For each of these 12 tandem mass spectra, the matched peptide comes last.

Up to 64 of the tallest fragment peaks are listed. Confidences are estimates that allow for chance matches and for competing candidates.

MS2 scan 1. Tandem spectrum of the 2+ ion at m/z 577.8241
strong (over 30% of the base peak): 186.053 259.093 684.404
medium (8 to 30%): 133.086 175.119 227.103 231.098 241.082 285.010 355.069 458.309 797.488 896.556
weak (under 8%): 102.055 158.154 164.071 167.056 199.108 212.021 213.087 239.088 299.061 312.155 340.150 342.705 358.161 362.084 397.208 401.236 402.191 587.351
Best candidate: EEVLPELGIR - near certain
Error: -0.6 ppm
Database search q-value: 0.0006
Termini: one end was not made by the enzyme
Fragment ions: 102.055: a1 | 175.119: y1 | 199.108: internal PE-28 | 227.103: internal PE | 231.098: a2 | 241.082: b2-18 | 259.093: b2 | 340.150: b3-18 | 342.705: y6(2+) | 358.161: b3 | 397.208: internal PELG | 458.309: y4 | 587.351: y5 | 684.404: y6 | 797.488: y7 | 896.556: y8

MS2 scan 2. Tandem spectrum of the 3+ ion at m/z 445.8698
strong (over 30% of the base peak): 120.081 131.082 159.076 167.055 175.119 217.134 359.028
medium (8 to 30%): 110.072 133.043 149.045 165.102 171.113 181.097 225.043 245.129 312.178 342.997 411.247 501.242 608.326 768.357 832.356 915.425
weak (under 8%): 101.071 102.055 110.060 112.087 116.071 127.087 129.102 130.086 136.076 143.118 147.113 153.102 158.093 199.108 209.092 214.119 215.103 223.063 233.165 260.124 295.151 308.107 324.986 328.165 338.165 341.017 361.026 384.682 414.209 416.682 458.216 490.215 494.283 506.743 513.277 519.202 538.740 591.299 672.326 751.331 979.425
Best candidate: SATPFC[+57.0215]NM[+15.9949]VHR - near certain
Error: +1.2 ppm
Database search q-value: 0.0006
Termini: one end was not made by the enzyme
Fragment ions: 110.072: H immonium | 112.087: R-17 immonium | 120.081: F immonium | 131.082: a2 | 133.043: C(cam) immonium | 158.093: y1-17 | 159.076: b2 | 175.119: y1 | 260.124: b3 | 295.151: y2-17 | 312.178: y2 | 384.682: y6-64(2+) | 411.247: y3 | 416.682: y6(2+) | 458.216: y7-64(2+) | 490.215: y7(2+) | 494.283: y4-64 | 506.743: y8-64(2+) | 519.202: internal PFC[+57.0215]N | 538.740: y8(2+) | 608.326: y5-64 | 672.326: y5 | 768.357: y6-64 | 832.356: y6 | 915.425: y7-64 | 979.425: y7

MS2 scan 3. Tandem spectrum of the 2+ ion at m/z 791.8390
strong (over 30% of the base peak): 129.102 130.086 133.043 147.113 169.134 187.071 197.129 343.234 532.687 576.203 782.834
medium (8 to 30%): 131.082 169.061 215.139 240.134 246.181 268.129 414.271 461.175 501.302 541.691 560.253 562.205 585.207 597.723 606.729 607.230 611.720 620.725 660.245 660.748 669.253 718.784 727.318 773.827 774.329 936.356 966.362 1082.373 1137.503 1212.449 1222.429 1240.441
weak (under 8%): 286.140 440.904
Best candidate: EGVC[+57.0215]PEGSIDSAPVK plus a calcium ion in place of two protons (+37.947 Da), site not determined - very likely
Fragment ions: 129.102: y1-18 | 130.086: y1-17 | 133.043: C(cam) immonium | 147.113: y1 | 169.061: b2-18 | 169.134: internal PV-28 | 187.071: b2 | 197.129: internal PV | 246.181: y2 | 268.129: b3-18 | 286.140: b3 | 343.234: y3 | 414.271: y4 | 501.302: y5 | 560.253: y11-18(2+) | 727.318: y14(2+) | 782.834: precursor-18(2+) | 1082.373: b10 | 1137.503: y11 | 1212.449: a12 | 1222.429: b12-18 | 1240.441: b12

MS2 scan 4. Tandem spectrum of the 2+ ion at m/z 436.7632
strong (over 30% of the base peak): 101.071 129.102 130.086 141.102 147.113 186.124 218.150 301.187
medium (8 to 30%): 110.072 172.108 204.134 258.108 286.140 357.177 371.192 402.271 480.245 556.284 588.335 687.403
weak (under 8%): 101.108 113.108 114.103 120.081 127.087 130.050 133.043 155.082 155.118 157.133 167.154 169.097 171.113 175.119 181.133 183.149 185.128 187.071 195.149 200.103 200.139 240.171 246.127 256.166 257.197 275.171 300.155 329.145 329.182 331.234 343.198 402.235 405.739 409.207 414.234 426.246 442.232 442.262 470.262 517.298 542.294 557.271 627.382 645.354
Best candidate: [+57.0215]-KVADALAK - very likely; K[+57.0215]VADALAK - long shot
The fragments leave the site open.
Error: -1.0 ppm
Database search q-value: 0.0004
Fragment ions under the best match: 101.108: K immonium | 129.102: y1-18 | 130.086: y1-17 | 147.113: y1 | 186.124: b1 | 200.139: y2-18 | 218.150: y2 | 256.166: internal ALA | 257.197: a2 | 258.108: internal ADA | 286.140: internal VAD | 300.155: internal DAL | 331.234: y3 | 357.177: internal VADA | 371.192: internal ADAL | 402.271: y4 | 517.298: y5 | 542.294: b5 | 588.335: y6 | 687.403: y7

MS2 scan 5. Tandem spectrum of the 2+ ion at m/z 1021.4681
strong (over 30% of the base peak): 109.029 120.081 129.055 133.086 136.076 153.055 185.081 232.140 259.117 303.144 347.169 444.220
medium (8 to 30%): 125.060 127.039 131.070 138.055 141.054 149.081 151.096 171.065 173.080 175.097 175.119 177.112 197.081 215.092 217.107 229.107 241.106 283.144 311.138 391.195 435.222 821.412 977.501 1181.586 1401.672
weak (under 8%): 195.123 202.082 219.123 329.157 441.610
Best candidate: FYNSEGYGFGVTLYPN[+0.9840]GR - near certain
Error: -0.1 ppm
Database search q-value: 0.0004
Fragment ions: 120.081: F immonium | 136.076: Y immonium | 175.119: y1 | 232.140: y2 | 283.144: a2 | 311.138: b2 | 329.157: y3-18 | 347.169: y3 | 444.220: y4 | 821.412: y7 | 977.501: y9 | 1181.586: y11 | 1401.672: y13

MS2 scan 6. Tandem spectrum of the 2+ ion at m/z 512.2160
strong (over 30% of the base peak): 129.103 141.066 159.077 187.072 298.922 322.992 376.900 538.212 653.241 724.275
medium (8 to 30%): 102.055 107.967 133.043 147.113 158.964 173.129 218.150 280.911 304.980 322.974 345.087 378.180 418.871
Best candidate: GELADC[+57.0215]C[+57.0215]AK - near certain
Error: +1.3 ppm
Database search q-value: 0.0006
Termini: one end was not made by the enzyme
Fragment ions: 102.055: E immonium | 129.103: y1-18 | 133.043: C(cam) immonium | 147.113: y1 | 159.077: a2 | 187.072: b2 | 218.150: y2 | 378.180: y3 | 538.212: y4 | 653.241: y5 | 724.275: y6

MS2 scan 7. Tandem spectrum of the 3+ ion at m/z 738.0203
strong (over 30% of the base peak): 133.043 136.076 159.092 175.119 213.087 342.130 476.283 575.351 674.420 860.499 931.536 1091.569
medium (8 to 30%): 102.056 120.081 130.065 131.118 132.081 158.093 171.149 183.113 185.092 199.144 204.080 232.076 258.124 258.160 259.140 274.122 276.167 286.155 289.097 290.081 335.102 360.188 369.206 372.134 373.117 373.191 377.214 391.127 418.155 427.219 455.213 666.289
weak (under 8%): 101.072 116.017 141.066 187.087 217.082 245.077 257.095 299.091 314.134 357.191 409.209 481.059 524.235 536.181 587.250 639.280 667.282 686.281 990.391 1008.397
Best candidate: IC[+57.0215]Q[+0.9840]TYPDEIC[+57.0215]AWVVVTTR - very likely
Error: +2.3 ppm
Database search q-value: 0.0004
Fragment ions: 102.056: E immonium | 133.043: C(cam) immonium | 136.076: Y immonium | 158.093: y1-17 | 159.092: W immonium | 171.149: internal VV-28 | 175.119: y1 | 185.092: internal PD-28 | 199.144: internal VV | 204.080: internal C[+57.0215]A-28 | 213.087: internal PD | 217.082: internal DE-28 | 232.076: internal C[+57.0215]A | 245.077: internal DE | 258.124: internal AW | 258.160: y2-18 | 259.140: y2-17 | 274.122: b2 | 276.167: y2 | 286.155: internal WV | 290.081: internal C[+57.0215]Q[+0.9840] | 342.130: internal PDE | 357.191: internal AWV | 360.188: y3-17 | 373.117: internal C[+57.0215]Q[+0.9840]T-18 | 377.214: y3 | 391.127: internal C[+57.0215]Q[+0.9840]T | 418.155: internal C[+57.0215]AW | 455.213: internal PDEI | 476.283: y4 | 575.351: y5 | 639.280: a5 | 667.282: b5 | 674.420: y6 | 686.281: internal PDEIC[+57.0215]A | 860.499: y7 | 931.536: y8 | 990.391: b8-18 | 1008.397: b8 | 1091.569: y9

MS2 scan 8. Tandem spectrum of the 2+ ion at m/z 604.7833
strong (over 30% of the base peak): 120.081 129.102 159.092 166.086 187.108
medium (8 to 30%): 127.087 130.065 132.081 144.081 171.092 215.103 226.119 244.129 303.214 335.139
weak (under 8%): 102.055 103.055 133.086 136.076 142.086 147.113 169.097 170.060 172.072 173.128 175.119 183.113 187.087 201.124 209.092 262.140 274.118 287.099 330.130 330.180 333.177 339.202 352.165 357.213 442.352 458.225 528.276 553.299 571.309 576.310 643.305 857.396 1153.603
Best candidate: DVDKLNGDWF - near certain
Error: +0.9 ppm
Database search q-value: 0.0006
Termini: one end was not made by the enzyme
Fragment ions: 120.081: F immonium | 159.092: W immonium | 166.086: y1 | 172.072: internal NG | 187.108: a2 | 215.103: b2 | 244.129: internal DK | 287.099: internal NGD | 330.130: b3 | 352.165: y2 | 357.213: internal DKL | 458.225: b4 | 553.299: b5-18 | 571.309: b5 | 857.396: b8

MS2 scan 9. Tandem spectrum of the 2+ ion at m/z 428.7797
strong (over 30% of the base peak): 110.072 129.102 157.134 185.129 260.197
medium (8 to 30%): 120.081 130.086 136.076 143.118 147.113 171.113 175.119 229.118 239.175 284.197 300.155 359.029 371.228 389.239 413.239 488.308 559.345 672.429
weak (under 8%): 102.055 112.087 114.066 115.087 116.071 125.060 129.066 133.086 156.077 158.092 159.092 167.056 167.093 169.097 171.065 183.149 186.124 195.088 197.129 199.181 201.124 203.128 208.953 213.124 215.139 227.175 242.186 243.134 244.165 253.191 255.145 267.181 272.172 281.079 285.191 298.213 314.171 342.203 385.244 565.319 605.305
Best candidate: ALIAVEIK - near certain
Error: +2.2 ppm
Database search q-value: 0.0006
Termini: one end was not made by the enzyme
Fragment ions: 102.055: E immonium | 129.102: y1-18 | 130.086: y1-17 | 143.118: internal AV-28 | 147.113: y1 | 157.134: a2 | 171.113: internal AV | 185.129: b2 | 199.181: internal LI-28 | 201.124: internal VE-28 | 215.139: internal EI-28 | 227.175: internal LI | 229.118: internal VE | 242.186: y2-18 | 243.134: internal EI | 260.197: y2 | 284.197: internal IAV | 298.213: b3 | 300.155: internal AVE | 342.203: internal VEI | 371.228: y3-18 | 389.239: y3 | 413.239: internal IAVE | 488.308: y4 | 559.345: y5 | 672.429: y6

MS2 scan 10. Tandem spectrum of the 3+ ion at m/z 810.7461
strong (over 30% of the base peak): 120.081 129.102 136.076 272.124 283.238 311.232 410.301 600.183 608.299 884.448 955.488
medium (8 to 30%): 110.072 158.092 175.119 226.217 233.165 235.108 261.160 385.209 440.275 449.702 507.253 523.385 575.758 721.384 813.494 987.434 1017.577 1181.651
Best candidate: APSAEVEMTAYVLLAYLTSASSR - very likely
Error: +0.7 ppm
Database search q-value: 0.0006
Fragment ions: 136.076: Y immonium | 158.092: y1-17 | 175.119: y1 | 507.253: y5 | 608.299: y6 | 721.384: y7 | 884.448: y8 | 955.488: y9 | 1181.651: y11

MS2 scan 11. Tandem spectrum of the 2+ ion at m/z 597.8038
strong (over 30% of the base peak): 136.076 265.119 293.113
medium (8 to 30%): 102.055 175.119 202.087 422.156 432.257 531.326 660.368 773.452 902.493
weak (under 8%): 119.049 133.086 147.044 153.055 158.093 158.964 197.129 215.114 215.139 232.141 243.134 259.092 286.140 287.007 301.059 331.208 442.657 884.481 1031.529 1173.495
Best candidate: YEELQ[+0.9840]VTVGR - near certain
Error: +0.2 ppm
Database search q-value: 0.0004
Fragment ions: 102.055: E immonium | 136.076: Y immonium | 158.093: y1-17 | 175.119: y1 | 215.114: y2-17 | 215.139: internal EL-28 | 232.141: y2 | 243.134: internal EL | 259.092: internal EE | 265.119: a2 | 293.113: b2 | 331.208: y3 | 422.156: b3 | 432.257: y4 | 531.326: y5 | 660.368: y6 | 773.452: y7 | 884.481: y8-18 | 902.493: y8 | 1031.529: y9

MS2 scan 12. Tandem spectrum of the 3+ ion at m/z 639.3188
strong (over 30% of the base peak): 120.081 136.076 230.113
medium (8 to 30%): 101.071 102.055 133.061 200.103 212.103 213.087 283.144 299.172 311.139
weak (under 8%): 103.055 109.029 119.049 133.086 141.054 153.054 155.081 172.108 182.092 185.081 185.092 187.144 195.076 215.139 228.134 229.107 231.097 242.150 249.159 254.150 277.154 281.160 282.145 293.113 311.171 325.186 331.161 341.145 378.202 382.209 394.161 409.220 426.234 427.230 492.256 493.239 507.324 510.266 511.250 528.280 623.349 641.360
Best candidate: QAVQTIQTEYFYLTPN - near certain
Error: -0.9 ppm
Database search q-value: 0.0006
Termini: one end was not made by the enzyme
Fragment ions: 101.071: a1 | 102.055: E immonium | 120.081: F immonium | 133.061: y1 | 136.076: Y immonium | 172.108: a2 | 182.092: b2-18 | 187.144: internal TI-28 | 200.103: b2 | 212.103: y2-18 | 213.087: y2-17 | 215.139: internal TI | 228.134: internal VQ | 230.113: y2 | 231.097: internal TE | 242.150: internal IQ | 249.159: internal YL-28 | 277.154: internal YL | 281.160: b3-18 | 282.145: b3-17 | 283.144: internal YF-28 | 293.113: internal EY | 299.172: b3 | 311.139: internal YF | 331.161: y3 | 378.202: internal YLT | 394.161: internal TEY | 409.220: b4-18 | 426.234: y4-18 | 427.230: b4 | 510.266: b5-18 | 511.250: b5-17 | 528.280: b5 | 623.349: b6-18 | 641.360: b6

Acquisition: Organism(s): Rattus norvegicus. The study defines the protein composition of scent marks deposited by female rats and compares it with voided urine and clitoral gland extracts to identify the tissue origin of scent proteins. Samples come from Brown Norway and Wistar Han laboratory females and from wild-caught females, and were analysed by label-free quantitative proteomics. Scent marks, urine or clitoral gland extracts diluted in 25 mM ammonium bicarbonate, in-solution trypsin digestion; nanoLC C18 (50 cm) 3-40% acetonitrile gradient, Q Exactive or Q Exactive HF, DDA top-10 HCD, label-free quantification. enzyme=trypsin.